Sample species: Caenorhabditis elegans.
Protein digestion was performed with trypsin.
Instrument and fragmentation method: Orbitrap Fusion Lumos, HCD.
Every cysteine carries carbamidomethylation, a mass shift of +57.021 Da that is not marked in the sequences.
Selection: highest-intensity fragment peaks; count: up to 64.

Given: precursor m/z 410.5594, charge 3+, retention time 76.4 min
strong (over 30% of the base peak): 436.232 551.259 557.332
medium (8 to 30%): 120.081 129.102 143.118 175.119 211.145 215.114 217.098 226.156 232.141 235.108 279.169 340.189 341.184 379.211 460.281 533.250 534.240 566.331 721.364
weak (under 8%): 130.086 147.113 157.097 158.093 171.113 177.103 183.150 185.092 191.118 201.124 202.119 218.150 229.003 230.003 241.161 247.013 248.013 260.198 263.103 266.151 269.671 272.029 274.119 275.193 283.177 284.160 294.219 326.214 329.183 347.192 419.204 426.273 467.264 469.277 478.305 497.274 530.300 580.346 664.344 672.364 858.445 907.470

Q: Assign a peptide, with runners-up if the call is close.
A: PKPSVGIN[Deamidated]GFGR - 99%

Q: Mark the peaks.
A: 551.26 is y5, 436.23 is y4, 120.08 is immonium F, 232.14 is y2, 226.16 is b2, 566.33 is b6, 341.18 is int. PSVG, 129.10 is int. VG-CO, 379.21 is y3, 721.36 is y7, 175.12 is y1, 143.12 is int. GI-CO, 215.11 is y2-NH3, 185.09 is int. PS, 266.15 is int. PSV-H2O, 158.09 is y1-NH3, 419.20 is y4-NH3, 664.34 is y6, 284.16 is int. PSV, 157.10 is int. VG, 907.47 is y9, 171.11 is int. GI

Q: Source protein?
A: Glyceraldehyde-3-phosphate dehydrogenase 2 (gpd-2, P17329), residues 2 to 13.

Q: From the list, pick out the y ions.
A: y1, y2, y3, y4, y5, y6, y7 and y9.

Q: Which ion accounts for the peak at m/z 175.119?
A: m/z 175.119 is labelled y1, which refers to the last residue (R), charge 1+.